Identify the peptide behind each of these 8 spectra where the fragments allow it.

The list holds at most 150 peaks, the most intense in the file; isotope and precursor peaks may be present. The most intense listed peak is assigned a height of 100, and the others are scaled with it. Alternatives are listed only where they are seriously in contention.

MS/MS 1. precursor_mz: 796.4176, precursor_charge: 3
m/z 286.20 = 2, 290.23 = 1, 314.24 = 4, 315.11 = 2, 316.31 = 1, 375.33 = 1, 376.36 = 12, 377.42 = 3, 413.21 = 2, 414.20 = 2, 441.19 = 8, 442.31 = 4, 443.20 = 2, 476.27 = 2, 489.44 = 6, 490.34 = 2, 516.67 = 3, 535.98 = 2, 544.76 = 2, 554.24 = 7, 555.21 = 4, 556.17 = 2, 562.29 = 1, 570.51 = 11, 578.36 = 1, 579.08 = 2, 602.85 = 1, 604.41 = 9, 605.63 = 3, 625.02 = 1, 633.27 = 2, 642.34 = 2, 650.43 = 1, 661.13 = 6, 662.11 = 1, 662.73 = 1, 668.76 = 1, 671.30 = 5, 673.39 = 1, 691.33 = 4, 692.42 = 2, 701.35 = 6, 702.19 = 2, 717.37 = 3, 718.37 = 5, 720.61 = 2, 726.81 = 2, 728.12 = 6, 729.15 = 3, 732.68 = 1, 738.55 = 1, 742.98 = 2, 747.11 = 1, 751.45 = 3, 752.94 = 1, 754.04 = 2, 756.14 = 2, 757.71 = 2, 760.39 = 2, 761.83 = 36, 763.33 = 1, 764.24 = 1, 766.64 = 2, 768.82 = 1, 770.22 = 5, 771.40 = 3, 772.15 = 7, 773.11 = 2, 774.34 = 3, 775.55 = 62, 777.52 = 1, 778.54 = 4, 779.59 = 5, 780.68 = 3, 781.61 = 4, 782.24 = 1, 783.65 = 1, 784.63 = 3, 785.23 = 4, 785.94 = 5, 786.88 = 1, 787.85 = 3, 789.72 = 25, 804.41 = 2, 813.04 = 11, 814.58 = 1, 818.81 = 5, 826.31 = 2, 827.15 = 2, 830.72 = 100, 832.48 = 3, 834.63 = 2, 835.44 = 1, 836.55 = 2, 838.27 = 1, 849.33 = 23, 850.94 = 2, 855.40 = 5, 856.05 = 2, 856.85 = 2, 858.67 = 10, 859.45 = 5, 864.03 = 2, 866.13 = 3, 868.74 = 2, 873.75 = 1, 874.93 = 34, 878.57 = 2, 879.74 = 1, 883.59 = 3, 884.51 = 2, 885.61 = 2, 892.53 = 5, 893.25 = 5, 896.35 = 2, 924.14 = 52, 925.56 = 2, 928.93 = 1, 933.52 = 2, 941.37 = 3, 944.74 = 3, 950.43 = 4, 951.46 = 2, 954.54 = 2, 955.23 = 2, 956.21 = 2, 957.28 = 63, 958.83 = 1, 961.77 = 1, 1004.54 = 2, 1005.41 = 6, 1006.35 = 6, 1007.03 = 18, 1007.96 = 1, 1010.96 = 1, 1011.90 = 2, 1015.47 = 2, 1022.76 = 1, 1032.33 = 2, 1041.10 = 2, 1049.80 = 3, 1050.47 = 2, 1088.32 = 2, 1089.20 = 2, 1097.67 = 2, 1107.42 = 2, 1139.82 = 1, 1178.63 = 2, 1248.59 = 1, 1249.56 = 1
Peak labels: 376.36 y1, 489.44 y2, 604.41 y3, 691.33 y4, 933.52 y6, 849.33 b13 2+, 377.42 y1 isotope, 490.34 y2 isotope, 692.42 y4 isotope
Match: [+229.1629]-GQGFVSEDEYLEISDIK[+229.1629]
Estimated probability: 90%
Explained intensity: 8%
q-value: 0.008
Protein match: Opioid binding protein/cell adhesion molecule-like (Opcml, G5E8G3)
Neutral mass: 2386.231 Da

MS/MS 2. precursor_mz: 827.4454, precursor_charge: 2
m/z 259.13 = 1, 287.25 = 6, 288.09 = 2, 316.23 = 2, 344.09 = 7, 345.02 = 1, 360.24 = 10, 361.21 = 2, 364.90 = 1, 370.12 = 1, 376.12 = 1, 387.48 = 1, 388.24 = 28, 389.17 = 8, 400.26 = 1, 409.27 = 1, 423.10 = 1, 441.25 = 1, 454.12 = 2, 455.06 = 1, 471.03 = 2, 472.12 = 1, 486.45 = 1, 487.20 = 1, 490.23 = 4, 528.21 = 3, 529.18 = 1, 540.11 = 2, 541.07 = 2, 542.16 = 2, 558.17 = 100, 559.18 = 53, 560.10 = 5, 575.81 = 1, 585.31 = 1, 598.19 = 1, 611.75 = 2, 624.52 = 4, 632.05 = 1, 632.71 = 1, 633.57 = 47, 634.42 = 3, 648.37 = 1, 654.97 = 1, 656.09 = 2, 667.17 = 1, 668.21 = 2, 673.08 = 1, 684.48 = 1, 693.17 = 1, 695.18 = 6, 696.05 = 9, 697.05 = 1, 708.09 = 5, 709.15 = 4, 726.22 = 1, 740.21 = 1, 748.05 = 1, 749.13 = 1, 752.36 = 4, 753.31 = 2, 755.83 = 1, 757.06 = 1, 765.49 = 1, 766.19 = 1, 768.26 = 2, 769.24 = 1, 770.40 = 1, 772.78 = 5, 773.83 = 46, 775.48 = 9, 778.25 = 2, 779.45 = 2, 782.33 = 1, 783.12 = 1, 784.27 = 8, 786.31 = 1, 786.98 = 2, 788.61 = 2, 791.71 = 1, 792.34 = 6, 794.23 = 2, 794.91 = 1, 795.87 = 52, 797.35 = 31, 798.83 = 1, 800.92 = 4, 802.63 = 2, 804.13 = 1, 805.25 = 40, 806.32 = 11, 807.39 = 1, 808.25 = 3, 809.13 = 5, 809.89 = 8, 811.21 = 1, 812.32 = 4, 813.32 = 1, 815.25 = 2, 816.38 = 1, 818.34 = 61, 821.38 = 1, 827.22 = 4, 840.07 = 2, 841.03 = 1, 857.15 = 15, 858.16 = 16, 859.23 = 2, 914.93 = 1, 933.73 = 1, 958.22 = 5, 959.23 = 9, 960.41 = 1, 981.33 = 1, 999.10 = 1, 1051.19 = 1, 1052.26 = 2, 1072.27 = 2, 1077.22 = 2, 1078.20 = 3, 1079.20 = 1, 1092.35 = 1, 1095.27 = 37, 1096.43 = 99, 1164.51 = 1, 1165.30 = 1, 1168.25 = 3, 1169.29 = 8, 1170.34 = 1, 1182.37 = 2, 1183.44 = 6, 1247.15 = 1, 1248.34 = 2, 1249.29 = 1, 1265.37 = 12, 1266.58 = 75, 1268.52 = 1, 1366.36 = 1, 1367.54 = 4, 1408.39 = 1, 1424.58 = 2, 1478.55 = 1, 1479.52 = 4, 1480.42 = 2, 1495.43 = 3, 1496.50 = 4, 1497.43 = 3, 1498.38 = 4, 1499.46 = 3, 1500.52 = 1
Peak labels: -
Match: no reliable match
Neutral mass: 1652.876 Da

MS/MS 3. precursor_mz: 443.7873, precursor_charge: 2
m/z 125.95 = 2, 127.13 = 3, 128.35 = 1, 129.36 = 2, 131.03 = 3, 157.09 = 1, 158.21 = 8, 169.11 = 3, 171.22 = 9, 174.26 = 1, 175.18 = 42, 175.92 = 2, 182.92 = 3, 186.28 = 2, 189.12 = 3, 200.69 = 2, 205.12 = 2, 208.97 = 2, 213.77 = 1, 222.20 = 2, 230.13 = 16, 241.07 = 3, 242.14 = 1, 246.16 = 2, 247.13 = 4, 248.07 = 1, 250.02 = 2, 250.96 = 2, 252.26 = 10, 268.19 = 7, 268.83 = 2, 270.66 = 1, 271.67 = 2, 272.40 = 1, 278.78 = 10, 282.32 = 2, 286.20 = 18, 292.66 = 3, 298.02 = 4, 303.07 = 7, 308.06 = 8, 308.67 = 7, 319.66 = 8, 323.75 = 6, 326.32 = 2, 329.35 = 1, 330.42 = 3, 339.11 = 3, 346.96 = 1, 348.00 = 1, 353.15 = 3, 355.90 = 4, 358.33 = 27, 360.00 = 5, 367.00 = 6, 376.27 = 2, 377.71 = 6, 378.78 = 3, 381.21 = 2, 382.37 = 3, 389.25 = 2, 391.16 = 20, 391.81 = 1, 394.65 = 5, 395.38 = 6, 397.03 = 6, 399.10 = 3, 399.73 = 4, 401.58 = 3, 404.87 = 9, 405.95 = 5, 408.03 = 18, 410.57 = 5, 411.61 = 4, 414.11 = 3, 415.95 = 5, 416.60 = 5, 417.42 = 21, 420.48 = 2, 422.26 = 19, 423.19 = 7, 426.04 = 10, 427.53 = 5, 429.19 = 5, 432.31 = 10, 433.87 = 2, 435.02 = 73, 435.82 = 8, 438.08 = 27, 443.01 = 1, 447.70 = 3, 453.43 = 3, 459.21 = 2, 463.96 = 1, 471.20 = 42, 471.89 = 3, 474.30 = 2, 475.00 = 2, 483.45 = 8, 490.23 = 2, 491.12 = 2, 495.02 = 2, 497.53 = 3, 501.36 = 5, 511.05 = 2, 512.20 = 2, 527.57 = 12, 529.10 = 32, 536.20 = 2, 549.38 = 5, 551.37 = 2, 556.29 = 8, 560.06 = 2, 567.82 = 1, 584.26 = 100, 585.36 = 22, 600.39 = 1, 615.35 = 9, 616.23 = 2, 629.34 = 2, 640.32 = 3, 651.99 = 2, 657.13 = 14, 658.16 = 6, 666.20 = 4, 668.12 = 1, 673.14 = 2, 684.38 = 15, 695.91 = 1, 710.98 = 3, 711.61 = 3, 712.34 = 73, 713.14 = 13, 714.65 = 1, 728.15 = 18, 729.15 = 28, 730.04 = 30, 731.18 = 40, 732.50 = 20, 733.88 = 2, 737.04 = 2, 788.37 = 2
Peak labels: -
Match: no peptide assigned
Neutral mass: 885.560 Da

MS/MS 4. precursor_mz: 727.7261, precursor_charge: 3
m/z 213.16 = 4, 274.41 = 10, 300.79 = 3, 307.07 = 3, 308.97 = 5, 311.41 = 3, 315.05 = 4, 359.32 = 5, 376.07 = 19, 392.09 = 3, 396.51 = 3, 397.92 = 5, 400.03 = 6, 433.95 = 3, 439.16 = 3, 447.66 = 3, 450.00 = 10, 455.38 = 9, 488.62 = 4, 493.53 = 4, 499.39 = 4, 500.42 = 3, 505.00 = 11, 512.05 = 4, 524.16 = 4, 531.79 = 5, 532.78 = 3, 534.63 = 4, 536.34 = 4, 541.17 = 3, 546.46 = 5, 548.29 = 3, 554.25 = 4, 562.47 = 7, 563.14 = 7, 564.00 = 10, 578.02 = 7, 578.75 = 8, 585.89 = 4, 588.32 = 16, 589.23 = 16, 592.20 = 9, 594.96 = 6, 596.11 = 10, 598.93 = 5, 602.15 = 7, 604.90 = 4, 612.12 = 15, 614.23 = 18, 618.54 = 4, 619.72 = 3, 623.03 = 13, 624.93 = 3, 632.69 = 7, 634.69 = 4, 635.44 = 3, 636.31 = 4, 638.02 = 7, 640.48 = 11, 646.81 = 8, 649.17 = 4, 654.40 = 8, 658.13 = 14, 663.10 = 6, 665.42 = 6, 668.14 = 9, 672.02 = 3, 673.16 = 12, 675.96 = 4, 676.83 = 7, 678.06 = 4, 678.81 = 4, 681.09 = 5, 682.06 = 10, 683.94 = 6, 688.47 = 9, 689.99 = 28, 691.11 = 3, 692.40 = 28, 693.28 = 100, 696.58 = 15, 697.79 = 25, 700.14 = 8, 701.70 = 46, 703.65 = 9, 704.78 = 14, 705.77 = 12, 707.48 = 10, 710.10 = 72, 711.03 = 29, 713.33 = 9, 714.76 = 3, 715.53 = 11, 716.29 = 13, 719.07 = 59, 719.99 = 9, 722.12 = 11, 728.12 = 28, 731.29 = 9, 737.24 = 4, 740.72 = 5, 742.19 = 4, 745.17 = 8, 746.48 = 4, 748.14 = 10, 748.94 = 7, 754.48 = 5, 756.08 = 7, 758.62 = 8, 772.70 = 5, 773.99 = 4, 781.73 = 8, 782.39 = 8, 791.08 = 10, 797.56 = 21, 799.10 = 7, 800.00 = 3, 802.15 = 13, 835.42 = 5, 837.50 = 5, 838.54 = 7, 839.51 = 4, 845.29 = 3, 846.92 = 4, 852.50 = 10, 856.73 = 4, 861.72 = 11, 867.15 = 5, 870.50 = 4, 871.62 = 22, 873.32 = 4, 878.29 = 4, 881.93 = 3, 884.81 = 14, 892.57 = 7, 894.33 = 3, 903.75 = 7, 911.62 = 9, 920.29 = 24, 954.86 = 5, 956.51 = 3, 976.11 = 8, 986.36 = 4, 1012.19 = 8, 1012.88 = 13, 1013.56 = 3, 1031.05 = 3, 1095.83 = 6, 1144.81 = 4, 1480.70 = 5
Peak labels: -
Match: unassigned
Neutral mass: 2180.156 Da

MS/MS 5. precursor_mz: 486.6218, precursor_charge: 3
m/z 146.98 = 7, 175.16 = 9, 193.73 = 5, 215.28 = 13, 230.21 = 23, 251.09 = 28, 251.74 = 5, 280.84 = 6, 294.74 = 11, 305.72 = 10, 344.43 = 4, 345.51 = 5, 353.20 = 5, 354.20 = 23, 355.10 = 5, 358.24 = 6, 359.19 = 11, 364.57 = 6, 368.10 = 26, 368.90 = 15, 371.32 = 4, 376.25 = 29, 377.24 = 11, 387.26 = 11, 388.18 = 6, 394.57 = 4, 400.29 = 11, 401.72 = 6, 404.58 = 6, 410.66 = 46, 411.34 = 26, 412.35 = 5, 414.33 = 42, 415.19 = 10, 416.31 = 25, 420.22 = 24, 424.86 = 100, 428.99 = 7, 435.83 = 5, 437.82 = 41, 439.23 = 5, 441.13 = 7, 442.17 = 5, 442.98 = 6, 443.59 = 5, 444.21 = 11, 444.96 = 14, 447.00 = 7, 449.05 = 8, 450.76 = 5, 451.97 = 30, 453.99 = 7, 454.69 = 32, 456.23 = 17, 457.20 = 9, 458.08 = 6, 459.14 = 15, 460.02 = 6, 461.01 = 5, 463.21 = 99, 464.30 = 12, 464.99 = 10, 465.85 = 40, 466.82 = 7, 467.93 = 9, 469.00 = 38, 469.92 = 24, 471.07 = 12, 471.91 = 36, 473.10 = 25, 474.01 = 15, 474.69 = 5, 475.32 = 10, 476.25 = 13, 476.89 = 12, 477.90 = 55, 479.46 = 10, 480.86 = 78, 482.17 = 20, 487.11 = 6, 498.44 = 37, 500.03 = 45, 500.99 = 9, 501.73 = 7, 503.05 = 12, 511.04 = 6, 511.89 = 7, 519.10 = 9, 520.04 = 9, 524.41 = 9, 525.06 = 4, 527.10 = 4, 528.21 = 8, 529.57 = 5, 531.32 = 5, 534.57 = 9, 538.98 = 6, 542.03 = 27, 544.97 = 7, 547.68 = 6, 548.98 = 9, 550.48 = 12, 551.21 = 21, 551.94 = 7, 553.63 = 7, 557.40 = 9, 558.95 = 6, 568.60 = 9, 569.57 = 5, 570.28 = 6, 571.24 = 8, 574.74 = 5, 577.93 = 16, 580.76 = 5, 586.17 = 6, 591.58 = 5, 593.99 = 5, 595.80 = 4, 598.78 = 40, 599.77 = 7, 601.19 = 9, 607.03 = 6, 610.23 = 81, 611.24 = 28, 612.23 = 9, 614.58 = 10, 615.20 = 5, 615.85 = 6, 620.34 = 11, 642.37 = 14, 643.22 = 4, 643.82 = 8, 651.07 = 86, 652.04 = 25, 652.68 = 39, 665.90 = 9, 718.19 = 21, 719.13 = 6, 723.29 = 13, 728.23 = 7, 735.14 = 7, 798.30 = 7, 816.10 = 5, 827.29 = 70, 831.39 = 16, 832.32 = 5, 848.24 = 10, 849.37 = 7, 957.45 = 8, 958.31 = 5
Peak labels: 376.25 y1, 463.21 y2, 610.23 y3, 723.29 y4, 957.45 y6, 479.46 y6 2+, 251.09 b2 2+, 294.74 b3 2+, 368.10 b4 2+, 424.86 b5 2+, 498.44 b6 2+, 542.03 b7 2+, 571.24 b3-NH3, 359.19 y1-NH3 or b4-H2O 2+, 480.86 precursor-H2O 3+, 464.30 y2 isotope, 611.24 y3 isotope, 958.31 y6 isotope
Match: [+229.1629]-RDSFIFSK[+229.1629]
Estimated probability: 70%
Neutral mass: 1456.844 Da

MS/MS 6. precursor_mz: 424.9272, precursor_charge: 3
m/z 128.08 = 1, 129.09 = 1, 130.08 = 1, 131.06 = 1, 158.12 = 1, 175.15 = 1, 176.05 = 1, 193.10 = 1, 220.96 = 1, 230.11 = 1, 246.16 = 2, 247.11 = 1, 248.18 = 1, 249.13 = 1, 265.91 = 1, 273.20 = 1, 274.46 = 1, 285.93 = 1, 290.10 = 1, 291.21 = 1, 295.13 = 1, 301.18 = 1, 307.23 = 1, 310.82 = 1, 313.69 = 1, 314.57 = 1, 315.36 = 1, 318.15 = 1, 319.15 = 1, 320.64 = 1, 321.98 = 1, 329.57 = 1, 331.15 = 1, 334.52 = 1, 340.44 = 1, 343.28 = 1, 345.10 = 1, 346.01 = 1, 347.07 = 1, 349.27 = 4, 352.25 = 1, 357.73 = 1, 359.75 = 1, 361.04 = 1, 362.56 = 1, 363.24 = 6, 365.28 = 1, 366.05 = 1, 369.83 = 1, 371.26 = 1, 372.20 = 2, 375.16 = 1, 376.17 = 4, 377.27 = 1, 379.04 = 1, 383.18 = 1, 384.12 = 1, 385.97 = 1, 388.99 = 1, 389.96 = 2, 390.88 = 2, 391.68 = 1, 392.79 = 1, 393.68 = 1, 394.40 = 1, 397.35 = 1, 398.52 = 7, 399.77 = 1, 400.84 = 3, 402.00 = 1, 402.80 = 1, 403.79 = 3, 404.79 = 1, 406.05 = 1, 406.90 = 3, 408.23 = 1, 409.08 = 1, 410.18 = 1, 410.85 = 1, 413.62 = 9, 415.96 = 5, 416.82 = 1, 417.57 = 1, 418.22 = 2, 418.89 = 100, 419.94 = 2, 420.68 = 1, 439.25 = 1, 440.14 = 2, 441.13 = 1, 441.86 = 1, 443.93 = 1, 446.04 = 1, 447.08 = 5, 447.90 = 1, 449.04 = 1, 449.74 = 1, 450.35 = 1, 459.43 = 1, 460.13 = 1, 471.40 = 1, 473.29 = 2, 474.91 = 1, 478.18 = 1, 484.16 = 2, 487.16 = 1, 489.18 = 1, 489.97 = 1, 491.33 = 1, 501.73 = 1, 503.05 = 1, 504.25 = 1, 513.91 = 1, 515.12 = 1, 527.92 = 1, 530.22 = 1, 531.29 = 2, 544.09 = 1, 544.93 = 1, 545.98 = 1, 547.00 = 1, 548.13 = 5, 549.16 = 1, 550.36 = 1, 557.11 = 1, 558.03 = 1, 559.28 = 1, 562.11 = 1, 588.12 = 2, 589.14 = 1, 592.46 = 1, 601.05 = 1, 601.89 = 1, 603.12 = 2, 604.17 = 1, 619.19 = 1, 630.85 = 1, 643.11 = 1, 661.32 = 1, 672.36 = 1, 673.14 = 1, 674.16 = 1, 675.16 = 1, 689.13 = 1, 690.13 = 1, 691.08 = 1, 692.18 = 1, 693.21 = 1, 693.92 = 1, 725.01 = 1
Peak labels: 376.17 y1, 447.08 y2, 548.13 y3, 588.12 b4, 413.62 b6 2+, 418.89 precursor-H2O 3+, 377.27 y1 isotope, 447.90 y2 isotope, 549.16 y3 isotope, 589.14 b4 isotope
Match: [+229.1629]-TLSGHTAK[+229.1629]
Estimated probability: 50%
Neutral mass: 1271.760 Da

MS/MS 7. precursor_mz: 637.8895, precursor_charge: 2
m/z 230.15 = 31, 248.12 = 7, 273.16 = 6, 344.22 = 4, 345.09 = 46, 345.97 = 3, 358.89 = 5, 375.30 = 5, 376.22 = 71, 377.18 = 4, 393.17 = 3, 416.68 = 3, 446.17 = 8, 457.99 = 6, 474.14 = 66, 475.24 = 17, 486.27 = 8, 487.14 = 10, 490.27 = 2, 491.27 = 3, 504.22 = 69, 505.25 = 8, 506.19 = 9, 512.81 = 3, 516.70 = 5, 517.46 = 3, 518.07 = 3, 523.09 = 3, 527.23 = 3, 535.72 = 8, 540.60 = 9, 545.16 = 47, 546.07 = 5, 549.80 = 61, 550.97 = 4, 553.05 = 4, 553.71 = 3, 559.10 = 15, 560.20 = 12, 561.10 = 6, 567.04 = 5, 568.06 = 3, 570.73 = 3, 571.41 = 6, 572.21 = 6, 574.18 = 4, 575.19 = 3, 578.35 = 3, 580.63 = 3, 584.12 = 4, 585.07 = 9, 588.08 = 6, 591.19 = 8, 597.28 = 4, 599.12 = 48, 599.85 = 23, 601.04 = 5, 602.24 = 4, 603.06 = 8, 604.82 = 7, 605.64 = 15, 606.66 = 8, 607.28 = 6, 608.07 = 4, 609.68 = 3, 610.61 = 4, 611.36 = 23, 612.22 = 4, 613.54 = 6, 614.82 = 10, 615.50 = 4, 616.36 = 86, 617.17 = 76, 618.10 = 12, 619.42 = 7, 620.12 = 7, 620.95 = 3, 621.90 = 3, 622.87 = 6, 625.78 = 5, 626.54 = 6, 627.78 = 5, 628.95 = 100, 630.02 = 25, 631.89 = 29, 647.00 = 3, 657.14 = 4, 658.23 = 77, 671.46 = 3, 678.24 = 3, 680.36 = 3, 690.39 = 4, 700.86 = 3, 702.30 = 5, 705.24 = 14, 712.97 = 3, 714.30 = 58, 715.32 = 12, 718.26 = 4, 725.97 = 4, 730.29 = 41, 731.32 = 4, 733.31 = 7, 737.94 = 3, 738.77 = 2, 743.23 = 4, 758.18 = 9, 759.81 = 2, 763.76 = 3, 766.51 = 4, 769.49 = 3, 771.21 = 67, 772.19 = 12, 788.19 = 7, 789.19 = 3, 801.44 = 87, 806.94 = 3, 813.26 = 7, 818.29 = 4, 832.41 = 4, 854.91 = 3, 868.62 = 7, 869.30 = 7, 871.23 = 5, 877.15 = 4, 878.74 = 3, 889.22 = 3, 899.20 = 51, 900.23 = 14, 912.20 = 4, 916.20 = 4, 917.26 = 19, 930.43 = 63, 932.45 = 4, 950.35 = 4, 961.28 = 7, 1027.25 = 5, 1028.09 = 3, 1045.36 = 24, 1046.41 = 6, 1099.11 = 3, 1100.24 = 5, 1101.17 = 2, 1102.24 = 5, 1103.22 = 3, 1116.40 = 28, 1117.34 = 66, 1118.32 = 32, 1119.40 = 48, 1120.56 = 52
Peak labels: 376.22 y1, 504.22 y2, 730.29 y4, 801.44 y5, 930.43 y6, 345.09 b1, 474.14 b2, 545.16 b3, 658.23 b4, 771.21 b5, 487.14 y2-NH3, 527.23 b3-H2O, 446.17 a2, 628.95 precursor-H2O 2+, 377.18 y1 isotope, 475.24 b2 isotope, 505.25 y2 isotope, 546.07 b3 isotope, 731.32 y4 isotope, 772.19 b5 isotope
Match: [+229.1629]-DEALLQK[+229.1629]
Estimated probability: 85%
Explained intensity: 37%
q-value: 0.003
Protein match: Golgin subfamily A member 1 (Golga1, Q9CW79)
Neutral mass: 1273.764 Da

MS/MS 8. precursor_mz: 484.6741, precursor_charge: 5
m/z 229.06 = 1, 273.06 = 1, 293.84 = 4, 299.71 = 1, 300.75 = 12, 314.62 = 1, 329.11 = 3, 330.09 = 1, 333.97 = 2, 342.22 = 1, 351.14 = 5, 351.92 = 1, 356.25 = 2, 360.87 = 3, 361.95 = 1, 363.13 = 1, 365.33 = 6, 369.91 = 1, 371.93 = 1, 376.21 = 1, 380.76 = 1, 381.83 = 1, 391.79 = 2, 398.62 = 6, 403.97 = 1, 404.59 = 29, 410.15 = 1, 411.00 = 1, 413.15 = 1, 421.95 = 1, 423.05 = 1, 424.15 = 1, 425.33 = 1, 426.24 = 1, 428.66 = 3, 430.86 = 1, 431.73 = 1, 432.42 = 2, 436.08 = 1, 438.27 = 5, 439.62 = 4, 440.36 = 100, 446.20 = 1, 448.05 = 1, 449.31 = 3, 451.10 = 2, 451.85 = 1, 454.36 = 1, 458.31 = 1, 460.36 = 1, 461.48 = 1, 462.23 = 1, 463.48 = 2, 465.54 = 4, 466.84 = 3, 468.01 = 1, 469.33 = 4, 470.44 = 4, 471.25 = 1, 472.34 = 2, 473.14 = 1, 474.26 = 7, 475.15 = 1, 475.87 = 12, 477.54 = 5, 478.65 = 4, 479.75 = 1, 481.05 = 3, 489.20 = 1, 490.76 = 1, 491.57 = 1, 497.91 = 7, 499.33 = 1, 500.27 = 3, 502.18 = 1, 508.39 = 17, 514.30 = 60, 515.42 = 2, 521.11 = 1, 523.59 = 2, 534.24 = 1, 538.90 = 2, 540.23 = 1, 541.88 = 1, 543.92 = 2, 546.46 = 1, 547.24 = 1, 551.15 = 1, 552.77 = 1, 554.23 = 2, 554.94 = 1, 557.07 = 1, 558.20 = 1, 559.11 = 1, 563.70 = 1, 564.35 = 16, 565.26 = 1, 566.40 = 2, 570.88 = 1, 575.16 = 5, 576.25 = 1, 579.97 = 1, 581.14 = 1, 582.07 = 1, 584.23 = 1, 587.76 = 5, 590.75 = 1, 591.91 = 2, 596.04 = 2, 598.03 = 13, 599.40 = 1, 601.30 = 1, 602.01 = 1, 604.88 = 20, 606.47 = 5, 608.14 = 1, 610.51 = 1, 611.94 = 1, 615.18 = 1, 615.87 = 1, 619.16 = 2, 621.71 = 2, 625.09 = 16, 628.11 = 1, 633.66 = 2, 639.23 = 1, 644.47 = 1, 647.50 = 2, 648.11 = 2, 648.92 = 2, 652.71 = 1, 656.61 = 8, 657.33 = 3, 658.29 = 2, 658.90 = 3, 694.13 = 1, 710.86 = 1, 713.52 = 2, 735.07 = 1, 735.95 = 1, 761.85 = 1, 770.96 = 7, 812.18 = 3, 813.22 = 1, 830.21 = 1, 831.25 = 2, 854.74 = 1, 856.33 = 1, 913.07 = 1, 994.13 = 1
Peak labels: -
Match: no peptide assigned
Neutral mass: 2418.334 Da

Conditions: The sample originates from Mus musculus. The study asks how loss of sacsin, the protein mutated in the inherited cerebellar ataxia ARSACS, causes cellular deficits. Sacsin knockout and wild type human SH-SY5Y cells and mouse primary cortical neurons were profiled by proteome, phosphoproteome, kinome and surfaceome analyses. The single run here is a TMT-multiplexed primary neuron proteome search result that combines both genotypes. Digestion was done with trypsin. Peptides were fragmented with CID. The fragment scans are low resolution (about ±0.5 m/z).